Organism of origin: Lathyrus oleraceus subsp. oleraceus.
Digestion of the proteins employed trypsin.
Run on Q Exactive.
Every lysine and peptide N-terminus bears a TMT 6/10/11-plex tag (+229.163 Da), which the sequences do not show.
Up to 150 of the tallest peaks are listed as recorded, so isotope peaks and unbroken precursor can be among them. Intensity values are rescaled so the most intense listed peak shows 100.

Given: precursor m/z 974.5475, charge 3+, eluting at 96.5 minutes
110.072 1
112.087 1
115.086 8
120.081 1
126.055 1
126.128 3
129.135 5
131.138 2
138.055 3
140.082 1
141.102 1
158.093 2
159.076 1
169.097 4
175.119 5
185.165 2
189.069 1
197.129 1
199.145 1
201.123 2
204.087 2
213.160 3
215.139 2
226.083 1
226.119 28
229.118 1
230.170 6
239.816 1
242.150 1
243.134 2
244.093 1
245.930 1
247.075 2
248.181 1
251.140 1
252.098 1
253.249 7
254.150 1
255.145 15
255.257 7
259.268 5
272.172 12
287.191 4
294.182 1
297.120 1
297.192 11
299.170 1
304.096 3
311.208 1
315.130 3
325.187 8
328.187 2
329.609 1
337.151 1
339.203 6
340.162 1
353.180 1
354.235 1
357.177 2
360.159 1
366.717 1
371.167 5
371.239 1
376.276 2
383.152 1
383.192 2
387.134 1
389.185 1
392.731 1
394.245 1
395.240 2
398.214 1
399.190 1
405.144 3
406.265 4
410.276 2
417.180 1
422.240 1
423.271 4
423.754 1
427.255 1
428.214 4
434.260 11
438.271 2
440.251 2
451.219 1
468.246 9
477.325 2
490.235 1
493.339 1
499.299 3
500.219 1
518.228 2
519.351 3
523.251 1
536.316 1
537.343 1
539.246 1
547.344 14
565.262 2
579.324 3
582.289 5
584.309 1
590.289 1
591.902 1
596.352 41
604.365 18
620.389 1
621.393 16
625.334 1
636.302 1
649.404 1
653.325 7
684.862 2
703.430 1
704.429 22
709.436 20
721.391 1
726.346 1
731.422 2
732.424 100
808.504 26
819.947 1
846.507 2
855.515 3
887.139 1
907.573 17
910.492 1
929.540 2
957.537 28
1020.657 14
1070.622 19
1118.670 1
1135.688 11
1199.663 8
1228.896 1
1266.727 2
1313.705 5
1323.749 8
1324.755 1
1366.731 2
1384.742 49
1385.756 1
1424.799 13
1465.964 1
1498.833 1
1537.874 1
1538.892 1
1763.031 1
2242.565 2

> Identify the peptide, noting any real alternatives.
1. GFLGQPQLENALTGMDLVVIPAGVPR - 0.99

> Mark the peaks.
y(1) (175.119), y(2) (272.172), y(3) (371.239), y(5) (499.299), y(6) (596.352), y(7) (709.436), y(8) (808.504), y(9) (907.573), y(10) (1020.657), y(11) (1135.688), y(12) (1266.727), y(13) (1323.749), y(14) (1424.799), y(15) (1537.874), b(1) (287.191), b(2) (434.260), b(3) (547.344), b(4) (604.365), b(5) (732.424), b(7) (957.537), b(8) (1070.622), b(9) (1199.663), b(10) (1313.705), b(11) (1384.742), y(1)-NH3 (158.093), y(2)-NH3 (255.145), y(6)-NH3 (579.324), b(11)-H2O (1366.731), a(2) (406.265), a(3) (519.351), a(5) (704.429), a(7) (929.540), int(PA-CO) (141.102), int(TG) (159.076), int(PA) (169.097), int(LV-CO) (185.165), int(GM) (189.069), int(VP) (197.129), int(VV) (199.145), int(DL-CO) (201.123), int(LV) (213.160), int(LT) (215.139), int(EN-H2O) (226.083), int(QP) (226.119), int(DL) (229.118), int(QL) (242.150), int(LE) (243.134), int(EN) (244.093), int(MD) (247.075), int(GVP) (254.150), int(ENA-H2O) (297.120), int(LGQ) (299.170), int(GMD) (304.096), int(ENA) (315.130), int(PAGV) (325.187), int(DLV) (328.187), int(PQL) (339.203), int(LEN) (357.177), int(MDL) (360.159), int(TGMD) (405.144), int(GMDL) (417.180), int(PAGVP) (422.240), int(DLVV) (427.255), int(LENA) (428.214), int(PQLE) (468.246), int(PQLEN) (582.289), int(PQLENA) (653.325), imm. R-NH3 (112.087), imm. F (120.081), cleaved tag (230.170), tag reporter (126.128), tag reporter (129.135), tag reporter (131.138), y(13) iso1 (1324.755), b(11) iso1 (1385.756)

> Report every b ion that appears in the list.
b1, b2, b3, b4, b5, b7, b8, b9, b10 and b11.

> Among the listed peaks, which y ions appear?
y1, y2, y3, y5, y6, y7, y8, y9, y10, y11, y12, y13, y14 and y15.

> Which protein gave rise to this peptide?
Malate dehydrogenase (KIW84_072697, A0A9D4VM74, Pisum sativum), residues 99 to 124 (not unique: other genes encoding it, 1).

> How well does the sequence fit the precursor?
The theoretical value, m/z 974.5422, yields a relative error of +5.4 ppm.